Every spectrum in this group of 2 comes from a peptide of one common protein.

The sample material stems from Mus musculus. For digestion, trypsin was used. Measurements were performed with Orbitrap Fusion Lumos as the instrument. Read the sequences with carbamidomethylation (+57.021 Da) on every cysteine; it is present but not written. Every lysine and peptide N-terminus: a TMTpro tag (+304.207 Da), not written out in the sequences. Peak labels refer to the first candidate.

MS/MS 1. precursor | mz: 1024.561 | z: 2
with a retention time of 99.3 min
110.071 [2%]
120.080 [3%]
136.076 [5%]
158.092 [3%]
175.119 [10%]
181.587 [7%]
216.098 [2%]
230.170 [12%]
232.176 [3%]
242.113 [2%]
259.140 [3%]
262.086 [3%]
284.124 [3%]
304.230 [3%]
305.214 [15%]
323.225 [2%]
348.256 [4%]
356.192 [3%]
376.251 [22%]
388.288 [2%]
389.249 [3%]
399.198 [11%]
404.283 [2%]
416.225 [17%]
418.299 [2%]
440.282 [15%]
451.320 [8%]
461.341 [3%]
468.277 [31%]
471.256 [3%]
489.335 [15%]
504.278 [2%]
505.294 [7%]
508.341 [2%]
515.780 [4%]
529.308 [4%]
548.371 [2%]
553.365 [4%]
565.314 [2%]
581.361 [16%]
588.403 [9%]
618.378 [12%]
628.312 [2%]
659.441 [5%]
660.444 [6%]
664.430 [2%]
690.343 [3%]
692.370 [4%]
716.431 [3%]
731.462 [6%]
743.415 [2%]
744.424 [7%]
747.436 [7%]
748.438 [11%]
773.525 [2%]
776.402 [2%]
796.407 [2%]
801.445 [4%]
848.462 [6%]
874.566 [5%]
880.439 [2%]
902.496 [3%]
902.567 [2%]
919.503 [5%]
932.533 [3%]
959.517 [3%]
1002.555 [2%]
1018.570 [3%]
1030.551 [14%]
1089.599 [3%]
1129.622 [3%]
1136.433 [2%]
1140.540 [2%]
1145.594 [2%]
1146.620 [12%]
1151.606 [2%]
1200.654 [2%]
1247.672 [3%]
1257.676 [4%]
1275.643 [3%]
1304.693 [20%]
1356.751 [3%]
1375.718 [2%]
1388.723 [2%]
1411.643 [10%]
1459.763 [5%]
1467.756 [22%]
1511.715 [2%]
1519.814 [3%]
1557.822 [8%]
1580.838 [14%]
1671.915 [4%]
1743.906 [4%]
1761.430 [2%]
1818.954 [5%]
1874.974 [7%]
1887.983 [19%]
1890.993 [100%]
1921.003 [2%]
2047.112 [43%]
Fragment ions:
136.076  immonium Y
158.092  y1-NH3
175.119  y1
216.098  int(GTG)
242.113  int(PGS)
305.214  whole tag
399.198  y4-NH3
416.225  y4
440.282  a1
468.277  b1
529.308  y5
553.365  a2
581.361  b2
692.370  y6
716.431  a3
744.424  b3
801.445  b4
848.462  y8
902.496  b5
919.503  y9
959.517  b6
1002.555  a7
1018.570  y10
1030.551  b7
1089.599  y11
1129.622  b8
1146.620  y12
1200.654  b9
1247.672  y13
1257.676  b10
1304.693  y14
1356.751  b11
1467.756  y15
1519.814  b12
1580.838  y16
Proposed sequence: YLYGTGAVAGVYLPGSR [near certain, 99%]

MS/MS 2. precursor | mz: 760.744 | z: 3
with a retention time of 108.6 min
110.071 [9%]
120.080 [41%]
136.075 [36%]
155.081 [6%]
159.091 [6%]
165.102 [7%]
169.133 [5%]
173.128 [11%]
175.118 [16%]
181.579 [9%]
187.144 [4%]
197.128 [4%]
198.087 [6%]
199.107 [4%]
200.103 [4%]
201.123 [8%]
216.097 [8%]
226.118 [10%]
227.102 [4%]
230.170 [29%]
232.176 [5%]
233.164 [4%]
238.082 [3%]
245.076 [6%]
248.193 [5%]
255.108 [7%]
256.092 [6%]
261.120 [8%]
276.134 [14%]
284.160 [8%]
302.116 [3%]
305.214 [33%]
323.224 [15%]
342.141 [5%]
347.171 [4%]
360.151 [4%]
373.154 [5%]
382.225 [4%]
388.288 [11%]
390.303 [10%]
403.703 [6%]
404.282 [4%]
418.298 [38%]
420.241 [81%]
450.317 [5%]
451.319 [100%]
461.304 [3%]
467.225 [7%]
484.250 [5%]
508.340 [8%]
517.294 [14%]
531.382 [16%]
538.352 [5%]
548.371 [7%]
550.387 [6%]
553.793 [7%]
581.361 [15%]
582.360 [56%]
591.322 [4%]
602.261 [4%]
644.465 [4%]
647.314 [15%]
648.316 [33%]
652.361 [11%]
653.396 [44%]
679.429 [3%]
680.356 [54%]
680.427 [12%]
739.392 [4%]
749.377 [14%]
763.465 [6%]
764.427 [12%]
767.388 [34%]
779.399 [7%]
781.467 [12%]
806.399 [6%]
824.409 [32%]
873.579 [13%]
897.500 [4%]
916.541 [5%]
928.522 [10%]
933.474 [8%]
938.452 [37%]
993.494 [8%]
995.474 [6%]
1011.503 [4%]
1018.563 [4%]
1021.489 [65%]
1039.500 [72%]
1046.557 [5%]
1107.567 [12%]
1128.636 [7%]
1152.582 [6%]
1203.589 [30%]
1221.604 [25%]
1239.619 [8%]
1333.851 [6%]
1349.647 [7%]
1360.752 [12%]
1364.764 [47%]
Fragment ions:
120.080  immonium F
136.075  immonium Y
173.128  int(IS-CO)
198.087  int(NT-H2O)
200.103  int(QA)
201.123  int(IS)
216.097  int(NT)
276.134  int(FQ)
305.214  whole tag
347.171  int(FQA)
360.151  int(SGNT)
420.241  b1
451.319  y1
517.294  b2
582.360  y2
652.361  a3
653.396  y3
680.356  b3
739.392  a4
749.377  b4-H2O
764.427  y4-NH3
767.388  b4
806.399  b5-H2O
824.409  b5
928.522  y5
938.452  b6
1011.503  a7
1021.489  b7-H2O
1039.500  b7
1128.636  y7
1152.582  b8
1221.604  b9-H2O
1239.619  b9
Proposed sequence: DPYSGNTISLFQAMK [near certain, 99%]

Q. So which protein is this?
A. Plectin (Plec, Q9QXS1).